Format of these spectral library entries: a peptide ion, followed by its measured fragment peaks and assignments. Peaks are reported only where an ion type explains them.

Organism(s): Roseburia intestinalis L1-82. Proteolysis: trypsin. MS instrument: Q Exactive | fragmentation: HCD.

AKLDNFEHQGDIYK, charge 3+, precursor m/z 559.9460
120.081	6	immonium F
129.102	100	y1-H2O+
130.086	13	y1-NH3+
136.076	24	immonium Y
147.113	18	y1+
183.113	5	b2-NH3+
200.139	13	b2+
229.118	4	int LD
230.077	3	int DN
292.165	3	y2-H2O+
295.213	3	b3-H2O+
301.114	3	int QGD
310.176	17	y2+
313.224	4	b3+
343.161	5	int LDN
423.260	5	y3+
430.716	3	y7++
438.173	3	int HQGD
536.267	3	y13+++
595.309	6	y5+
625.794	5	y10++
628.288	6	b11++
683.307	7	y11++
723.368	5	y6+
739.849	10	y12++
740.351	10	y12++ M+1
860.426	8	y7+
989.467	4	y8+
Confidence in the match: 99%

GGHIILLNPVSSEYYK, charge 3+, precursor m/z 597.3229
129.102	58	y1-H2O+
130.086	19	y1-NH3+
136.076	53	immonium Y
147.113	25	y1+
169.133	58	int PV-CO
197.128	34	int PV
228.134	17	int LN
252.109	54	b3+
286.103	15	int SSE-H2O
304.114	19	int SSE
310.176	29	y2+
337.199	16	a4+
365.193	43	b4+
467.177	12	int SSEY
473.239	19	y3+
478.277	60	b5+
486.738	17	y8++
563.366	16	a6+
591.362	62	b6+
704.445	27	b7+
776.345	100	y6+
818.488	37	b8+
875.415	27	y7+
972.469	45	y8+
Confidence in the match: 99%

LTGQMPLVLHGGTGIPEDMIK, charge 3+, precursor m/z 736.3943
159.076	14	int TG
183.149	18	int PL-CO
186.087	51	int GQ
187.144	94	a2+
197.128	21	b2-H2O+
211.144	36	int PL
215.139	70	b2+
227.102	11	int PE
251.150	11	int LH
254.150	20	b3-H2O+
260.197	22	y2+
287.135	53	int TGQ
310.212	44	int PLV
342.129	61	int PED
391.237	22	y3+
400.219	20	b4+
418.174	10	int TGQM
423.296	13	int PLVL
473.170	25	int PEDM
506.264	18	y4+
560.355	18	int PLVLH
586.255	12	int PEDMI
627.811	21	y12++
732.359	100	y6+
838.955	63	y16++
904.475	22	y17++
997.015	22	y19++
1060.535	13	y10+
1117.556	55	y11+
1254.615	46	y12+
1367.700	27	y13+
Confidence in the match: 99%

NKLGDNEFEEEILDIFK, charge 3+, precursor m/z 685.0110
147.113	55	y1+
226.118	39	b2-NH3+
243.145	29	b2+
294.181	95	y2+
342.202	68	int ILD
407.264	53	y3+
522.292	100	y4+
635.377	100	y5+
642.321	28	b6+
748.457	54	y6+
771.362	75	b7+
877.503	37	y7+
918.433	32	b8+
1006.549	43	y8+
1135.589	30	y9+
Confidence in the match: 99%

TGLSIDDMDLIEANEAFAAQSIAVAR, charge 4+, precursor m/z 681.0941
191.117	9	int AF-CO
200.103	11	int AQ
201.087	9	int EA
201.123	16	int LS
216.098	9	int QS
219.113	16	int AF
226.082	10	int NE-H2O
229.129	12	y2-NH3+
243.134	14	int IE
244.093	29	int NE
246.156	26	y2+
272.160	16	b3+
290.149	10	int AFA
297.119	23	int EAN-H2O
315.129	37	int EAN
341.182	22	b4-H2O+
345.224	31	y3+
359.192	10	b4+
363.716	12	y7-H2O++
416.261	100	y4+
444.172	8	int EANE
454.266	11	b5-H2O+
477.130	11	int DDMD
529.346	35	y5+
616.377	77	y6+
702.331	12	b7+
727.409	12	y7-NH3+
744.435	48	y7+
815.472	46	y8+
886.510	47	y9+
948.398	41	b9+
1033.579	40	y10+
1043.470	14	b10-H2O+
1061.480	22	b10+
1104.615	17	y11+
Confidence in the match: 99%

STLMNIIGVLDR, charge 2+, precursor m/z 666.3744
104.053	10	immonium M
158.092	4	y1-NH3+
161.092	15	a2+
171.076	21	b2-H2O+
175.119	57	y1+
187.144	6	int TL-CO
189.087	27	b2+
200.139	10	int NI-CO
215.139	5	int TL
217.137	12	int LM-CO
228.134	8	int NI
245.131	8	int LM
246.090	15	int MN
270.181	4	int IGV
273.119	6	y2-NH3+
284.160	76	b3-H2O+
290.145	8	y2+
302.171	27	b3+
359.174	22	int LMN
386.203	6	y3-NH3+
403.229	15	y3+
472.258	5	int LMNI
502.298	8	y4+
530.226	9	b5-NH3+
547.254	5	b5+
559.319	74	y5+
660.337	6	b6+
672.402	100	y6+
785.486	32	y7+
882.504	6	y8-NH3+
899.529	68	y8+
1030.570	44	y9+
1143.653	12	y10+
Confidence in the match: 99%